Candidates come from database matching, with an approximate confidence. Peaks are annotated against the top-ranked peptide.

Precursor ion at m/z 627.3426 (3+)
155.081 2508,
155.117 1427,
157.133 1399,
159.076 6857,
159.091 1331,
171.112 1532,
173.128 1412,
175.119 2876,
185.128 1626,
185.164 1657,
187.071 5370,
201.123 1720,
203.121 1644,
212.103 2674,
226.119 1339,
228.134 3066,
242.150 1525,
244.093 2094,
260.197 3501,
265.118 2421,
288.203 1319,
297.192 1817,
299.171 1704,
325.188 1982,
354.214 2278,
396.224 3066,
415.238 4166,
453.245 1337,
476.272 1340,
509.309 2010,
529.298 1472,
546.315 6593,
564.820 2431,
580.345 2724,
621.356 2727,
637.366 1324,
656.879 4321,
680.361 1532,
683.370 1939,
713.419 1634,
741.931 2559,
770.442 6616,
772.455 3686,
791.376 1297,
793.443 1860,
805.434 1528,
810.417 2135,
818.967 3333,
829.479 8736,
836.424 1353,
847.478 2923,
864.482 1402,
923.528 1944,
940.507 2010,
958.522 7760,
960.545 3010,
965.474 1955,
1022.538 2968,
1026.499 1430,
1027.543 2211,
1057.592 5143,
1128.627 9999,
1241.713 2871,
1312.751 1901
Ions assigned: 260.197 = y2 +IK; 476.272 = y4 +SE; 772.455 = y7 +PAK; 829.479 = y8 +G; 415.238 = y8^2; 958.522 = y9 +E; 1057.592 = y10 +V; 529.298 = y10^2; 1128.627 = y11 +A; 564.820 = y11^2; 1241.713 = y12 +I; 621.356 = y12^2; 1312.751 = y13 +A; 656.879 = y13^2; 713.419 = y14^2 +L; 741.931 = y15^2 +G; 770.442 = y16^2 +G; 818.967 = y17^2 +P; 546.315 = y17^3; 847.478 = y18^2 +G; 187.071 = b2 +DA; 244.093 = b3 +G; 940.507 = y9-H2O; 159.076 = a2; 155.081 = int(GP); 157.133 = int(LA-CO); 171.112 = int(GL); 185.128 = int(LA); 212.103 = int(GPG); 226.119 = int(AGP); 228.134 = int(GGL); 242.150 = int(GLA); 297.192 = int(PAK); 299.171 = int(GGLA); 325.188 = int(PGGL); 354.214 = int(GPAK); 396.224 = int(PGGLA); 509.309 = int(PGGLAI)
ID: DAGPGGLAIAVEGPAKSEIK
Probability correct: 99%
Alternatives: nothing close
PTMs: none | Theoretical neutral mass: 1879.0051 Da | Mass error: +0.5 ppm | Precursor neutral mass: 1879.006 Da | Stretches of unproven order: D1-A2, P14-K16, S17-E18, I19-K20

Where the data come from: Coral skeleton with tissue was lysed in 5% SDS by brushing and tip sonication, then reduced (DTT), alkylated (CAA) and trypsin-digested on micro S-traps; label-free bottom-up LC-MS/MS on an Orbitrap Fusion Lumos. Conditions of this sample: organism: Meandrina meandrites; material: coral nubbin (tissue with skeleton). The proteins were cleaved with trypsin. Recorded on Orbitrap Fusion Lumos.